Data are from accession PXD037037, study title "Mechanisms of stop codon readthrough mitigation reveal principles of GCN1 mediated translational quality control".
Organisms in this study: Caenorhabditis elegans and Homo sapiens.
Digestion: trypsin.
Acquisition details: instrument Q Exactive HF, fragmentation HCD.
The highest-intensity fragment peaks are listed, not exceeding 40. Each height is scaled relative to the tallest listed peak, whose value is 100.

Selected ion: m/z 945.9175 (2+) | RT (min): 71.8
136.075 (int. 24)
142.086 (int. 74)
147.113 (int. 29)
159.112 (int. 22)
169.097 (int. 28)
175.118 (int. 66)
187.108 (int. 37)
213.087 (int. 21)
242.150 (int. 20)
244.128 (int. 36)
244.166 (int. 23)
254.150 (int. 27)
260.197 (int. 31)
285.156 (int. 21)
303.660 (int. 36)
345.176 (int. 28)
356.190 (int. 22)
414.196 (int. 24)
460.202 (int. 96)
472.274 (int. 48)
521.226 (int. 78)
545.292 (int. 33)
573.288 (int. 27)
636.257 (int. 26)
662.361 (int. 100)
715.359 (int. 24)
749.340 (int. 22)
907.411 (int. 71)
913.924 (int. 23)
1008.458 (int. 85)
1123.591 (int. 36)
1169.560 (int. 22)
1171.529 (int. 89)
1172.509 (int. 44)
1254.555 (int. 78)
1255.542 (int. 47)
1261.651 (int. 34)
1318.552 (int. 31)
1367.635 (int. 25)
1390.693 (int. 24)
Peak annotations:
175.118  y1 +R
521.226  y3 +C(cam)W
636.257  y4 +D
749.340  y5 +L
907.411  y7 +GT
1008.458  y8 +T
1171.529  y9 +Y
1318.552  y10 +M(ox)
244.128  b2 +K(cm)G
345.176  b3 +T
460.202  b4 +D
573.288  b5 +I
1254.555  y10-CH4SO
1367.635  y11-CH4SO
159.112  a1
545.292  a5
913.924  parent-CH4SO 2+
136.075  Imm-Y
Top candidate: K(cm)GTDIM(ox)YTGTLDC(cam)WR, likely
Observed mass: 1889.820 Da